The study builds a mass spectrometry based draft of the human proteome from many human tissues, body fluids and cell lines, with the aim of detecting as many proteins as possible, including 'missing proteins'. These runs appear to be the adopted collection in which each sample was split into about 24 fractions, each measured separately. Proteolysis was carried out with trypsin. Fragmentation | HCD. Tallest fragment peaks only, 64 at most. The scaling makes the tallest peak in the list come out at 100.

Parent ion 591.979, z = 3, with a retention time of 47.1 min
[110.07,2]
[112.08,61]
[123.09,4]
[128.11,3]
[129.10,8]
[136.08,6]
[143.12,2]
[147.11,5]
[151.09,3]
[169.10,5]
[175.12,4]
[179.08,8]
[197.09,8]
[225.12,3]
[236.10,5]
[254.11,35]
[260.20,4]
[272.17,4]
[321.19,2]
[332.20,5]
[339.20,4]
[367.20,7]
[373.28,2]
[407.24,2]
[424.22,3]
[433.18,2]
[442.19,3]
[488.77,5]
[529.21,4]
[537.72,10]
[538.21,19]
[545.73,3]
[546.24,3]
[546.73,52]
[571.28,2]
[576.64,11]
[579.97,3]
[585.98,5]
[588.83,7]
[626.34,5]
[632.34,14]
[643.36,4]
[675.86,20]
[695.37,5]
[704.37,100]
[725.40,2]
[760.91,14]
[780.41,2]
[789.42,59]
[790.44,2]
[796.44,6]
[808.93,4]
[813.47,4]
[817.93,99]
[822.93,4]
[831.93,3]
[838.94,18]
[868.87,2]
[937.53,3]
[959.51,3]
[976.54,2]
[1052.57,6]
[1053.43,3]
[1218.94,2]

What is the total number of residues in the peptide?
Length: 18 residues.

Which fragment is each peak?
y_1 (175.12) | y_2 (272.17) | y_6 (643.36) | y_8 (813.47) | y_8 2+ (407.24) | y_9 (976.54) | y_9 2+ (488.77) | y_11 2+ (588.83) | y_12 2+ (632.34) | y_13 2+ (675.86) | y_14 2+ (704.37) | y_15 2+ (760.91) | y_16 2+ (789.42) | y_17 2+ (817.93) | b_2 (197.09) | b_3 (254.11) | b_4 (367.20) | b_5 (424.22) | y_6-NH3 (626.34) | y_8-NH3 (796.44) | y_9-NH3 (959.51) | y_14-H2O 2+ (695.37) | y_16-H2O 2+ (780.41) | y_17-H2O 2+ (808.93) | b_2-H2O (179.08) | b_3-H2O (236.10) | a_1 (112.08) | a_2 (169.10) | a_4 (339.20) | p-H2O 3+ (585.98) | imm(Y) (136.08)

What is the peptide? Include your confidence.
[+42.0106]-PGGLGSSSLYGLGASRPR, 99%